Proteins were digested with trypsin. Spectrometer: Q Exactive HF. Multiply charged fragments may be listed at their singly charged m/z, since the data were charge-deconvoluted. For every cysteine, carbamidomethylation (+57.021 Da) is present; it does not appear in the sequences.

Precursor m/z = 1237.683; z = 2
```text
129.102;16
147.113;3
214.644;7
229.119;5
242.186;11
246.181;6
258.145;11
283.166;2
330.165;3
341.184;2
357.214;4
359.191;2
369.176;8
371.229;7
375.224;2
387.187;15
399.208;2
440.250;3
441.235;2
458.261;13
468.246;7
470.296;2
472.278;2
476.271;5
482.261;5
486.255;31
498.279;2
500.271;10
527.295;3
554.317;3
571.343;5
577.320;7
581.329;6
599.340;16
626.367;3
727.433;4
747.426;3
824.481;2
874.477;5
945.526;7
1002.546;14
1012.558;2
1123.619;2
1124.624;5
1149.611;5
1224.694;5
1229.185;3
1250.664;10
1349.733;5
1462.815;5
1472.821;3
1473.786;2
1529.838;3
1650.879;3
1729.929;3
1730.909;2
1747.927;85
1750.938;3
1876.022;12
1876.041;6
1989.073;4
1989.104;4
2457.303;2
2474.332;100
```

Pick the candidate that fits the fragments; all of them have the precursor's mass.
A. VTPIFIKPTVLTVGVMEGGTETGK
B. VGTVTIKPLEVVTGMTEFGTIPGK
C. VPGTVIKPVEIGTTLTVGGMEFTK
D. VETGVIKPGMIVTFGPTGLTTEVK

Choice D (VETGVIKPGMIVTFGPTGLTTEVK). b and y ions matched to peaks: 1 for A, 5 for B, 1 for C and 29 for D.

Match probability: 0.99
Marked peaks: {"129.10": "y1-H2O", "147.11": "y1", "229.12": "b2", "242.19": "int(IK)", "246.18": "y2", "258.15": "int(TGV)", "330.17": "b3", "357.21": "y3-H2O", "359.19": "a4", "369.18": "b4-H2O", "371.23": "int(TGVI)", "375.22": "y3", "387.19": "b4", "399.21": "int(PGMI)", "458.26": "y4-H2O", "468.25": "b5-H2O", "476.27": "y4", "486.26": "b5", "571.34": "a6", "577.32": "y5", "581.33": "b6-H2O", "599.34": "b6", "727.43": "b7", "747.43": "y7", "824.48": "b8", "874.48": "y17^2+", "945.53": "y9", "1002.55": "y10", "1012.56": "b10", "1123.62": "y22^2+", "1149.61": "y11", "1224.69": "b12", "1250.66": "y12", "1349.73": "y13", "1462.82": "y14", "1472.82": "b14", "1529.84": "b15", "1650.88": "y16", "1729.93": "y17-H2O", "1730.91": "y17-NH3", "1747.93": "y17", "1876.02": "y18", "1989.10": "y19"}